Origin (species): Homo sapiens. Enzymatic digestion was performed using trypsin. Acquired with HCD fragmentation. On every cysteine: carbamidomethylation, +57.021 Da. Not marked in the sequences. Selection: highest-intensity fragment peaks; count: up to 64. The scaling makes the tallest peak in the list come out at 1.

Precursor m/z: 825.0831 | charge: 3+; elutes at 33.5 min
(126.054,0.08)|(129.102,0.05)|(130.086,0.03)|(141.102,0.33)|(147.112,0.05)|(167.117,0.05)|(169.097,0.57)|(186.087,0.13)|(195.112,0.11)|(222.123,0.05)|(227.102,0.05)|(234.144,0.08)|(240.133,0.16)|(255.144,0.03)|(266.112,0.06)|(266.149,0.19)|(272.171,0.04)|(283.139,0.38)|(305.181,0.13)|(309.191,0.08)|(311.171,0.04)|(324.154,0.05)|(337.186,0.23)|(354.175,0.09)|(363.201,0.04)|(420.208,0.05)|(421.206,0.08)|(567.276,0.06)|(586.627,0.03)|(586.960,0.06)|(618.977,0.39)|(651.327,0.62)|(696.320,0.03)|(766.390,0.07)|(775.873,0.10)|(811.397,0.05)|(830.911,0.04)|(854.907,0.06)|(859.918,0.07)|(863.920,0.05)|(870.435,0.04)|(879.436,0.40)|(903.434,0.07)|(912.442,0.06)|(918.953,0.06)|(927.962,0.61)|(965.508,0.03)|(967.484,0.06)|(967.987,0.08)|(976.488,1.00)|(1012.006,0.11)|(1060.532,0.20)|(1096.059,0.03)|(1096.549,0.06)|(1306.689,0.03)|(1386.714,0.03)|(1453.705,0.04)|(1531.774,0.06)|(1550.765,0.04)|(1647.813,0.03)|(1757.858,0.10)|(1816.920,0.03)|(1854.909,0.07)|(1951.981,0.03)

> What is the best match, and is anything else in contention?
(carb)-AAPAPAPPPEPERPKEVEFDASK 0.99

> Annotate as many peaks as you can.
mz,ion
129.102,y1-H2O
130.086,y1-NH3
141.102,int AP-CO
147.112,y1
167.117,int PP-CO
169.097,int AP
186.087,b2
195.112,int PP
227.102,int PE
234.144,y2
240.133,int APA
255.144,a3
266.149,int PAP
283.139,b3
305.181,y3
324.154,int PPE
337.186,int APAP
354.175,b4
363.201,int PAPP
420.208,y4
421.206,int PPPE
567.276,y5
696.320,y6
766.390,y13++
830.911,y14++
870.435,y15-H2O++
879.436,y15++
918.953,y16-H2O++
927.962,y16++
967.484,y17-H2O++
967.987,y17-H2O++ isotope
976.488,y17++
1012.006,y18++
1060.532,y19++
1096.059,y20++
1531.774,y13
1757.858,y15
1854.909,y16
1951.981,y17

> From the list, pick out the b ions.
b2, b3 and b4.

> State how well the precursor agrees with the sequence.
theoretical_mz=825.0834; error=-0.4 ppm.

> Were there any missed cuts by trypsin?
1; cleavage was missed after K15.